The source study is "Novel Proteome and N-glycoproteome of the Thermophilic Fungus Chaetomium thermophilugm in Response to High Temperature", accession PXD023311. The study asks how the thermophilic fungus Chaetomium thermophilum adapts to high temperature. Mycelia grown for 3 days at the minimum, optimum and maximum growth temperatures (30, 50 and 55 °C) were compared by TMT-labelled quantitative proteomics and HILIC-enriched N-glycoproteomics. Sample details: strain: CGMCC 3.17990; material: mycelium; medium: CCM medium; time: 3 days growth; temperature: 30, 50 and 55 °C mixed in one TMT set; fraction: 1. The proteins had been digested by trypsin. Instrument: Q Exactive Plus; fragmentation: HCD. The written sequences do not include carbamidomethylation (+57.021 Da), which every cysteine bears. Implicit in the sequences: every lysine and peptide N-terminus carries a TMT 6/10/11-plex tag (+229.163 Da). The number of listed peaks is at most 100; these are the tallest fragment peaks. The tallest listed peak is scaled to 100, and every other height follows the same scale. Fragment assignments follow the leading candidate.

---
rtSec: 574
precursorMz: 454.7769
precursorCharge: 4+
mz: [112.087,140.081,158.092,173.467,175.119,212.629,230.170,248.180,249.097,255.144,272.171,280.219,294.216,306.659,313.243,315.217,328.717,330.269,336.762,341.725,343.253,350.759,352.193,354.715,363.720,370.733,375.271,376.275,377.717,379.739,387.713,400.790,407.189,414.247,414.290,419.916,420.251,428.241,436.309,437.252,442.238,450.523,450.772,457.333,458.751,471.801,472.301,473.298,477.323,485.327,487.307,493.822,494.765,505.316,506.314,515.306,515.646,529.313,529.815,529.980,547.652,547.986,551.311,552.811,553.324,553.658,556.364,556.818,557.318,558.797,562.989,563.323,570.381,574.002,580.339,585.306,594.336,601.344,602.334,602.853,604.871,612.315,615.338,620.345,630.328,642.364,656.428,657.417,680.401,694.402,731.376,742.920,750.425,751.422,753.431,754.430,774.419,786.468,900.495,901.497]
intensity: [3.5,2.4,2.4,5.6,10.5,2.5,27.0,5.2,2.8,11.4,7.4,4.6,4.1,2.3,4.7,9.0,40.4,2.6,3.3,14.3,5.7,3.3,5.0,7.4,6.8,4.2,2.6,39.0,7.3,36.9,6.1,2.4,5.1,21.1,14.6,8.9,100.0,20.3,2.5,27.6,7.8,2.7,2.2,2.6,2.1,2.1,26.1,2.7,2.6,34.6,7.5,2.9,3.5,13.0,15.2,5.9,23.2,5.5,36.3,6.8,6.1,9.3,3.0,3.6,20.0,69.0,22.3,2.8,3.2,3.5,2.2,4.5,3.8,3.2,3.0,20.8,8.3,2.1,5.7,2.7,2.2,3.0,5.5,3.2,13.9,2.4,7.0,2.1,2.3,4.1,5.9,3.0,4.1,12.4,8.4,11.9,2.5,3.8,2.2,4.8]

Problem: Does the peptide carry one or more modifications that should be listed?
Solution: Modifications to report: none.

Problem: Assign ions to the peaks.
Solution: 175.12: y1 +R | 272.17: y2 +P | 315.22: y3^2 +K | 379.74: y4^2 +E | 437.25: y5^2 +D | 494.77: y6^2 +D | 558.80: y7^2 +Q | 615.34: y8^2 +L | 294.22: b1^2 +K | 350.76: b2^2 +L | 472.30: b4^2 +QD | 529.82: b5^2 +D | 594.34: b6^2 +E | 515.65: b7^3 +K | 158.09: y1-17 | 255.14: y2-17 | 370.73: y4-18^2 | 450.52: prec-17^4 | 602.33: int DEK | 112.09: immonium R-17 | 230.17: intact tag | 450.77: prec-17^4 M+1

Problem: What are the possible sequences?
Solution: KLQDDEKPR
Confidence: almost certain

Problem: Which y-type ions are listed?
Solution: y1, y2, y3, y4, y5, y6, y7 and y8.

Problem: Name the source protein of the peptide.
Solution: Protein CMS1 (CSM1, G0S1B3, Chaetomium thermophilum), residues 13 to 21.

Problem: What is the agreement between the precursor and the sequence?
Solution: The m/z should be 454.7778 in theory, so the error is -2.1 ppm.

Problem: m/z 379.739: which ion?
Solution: m/z 379.739 represents y4^2, namely the last 4 residues (EKPR), charge 2+.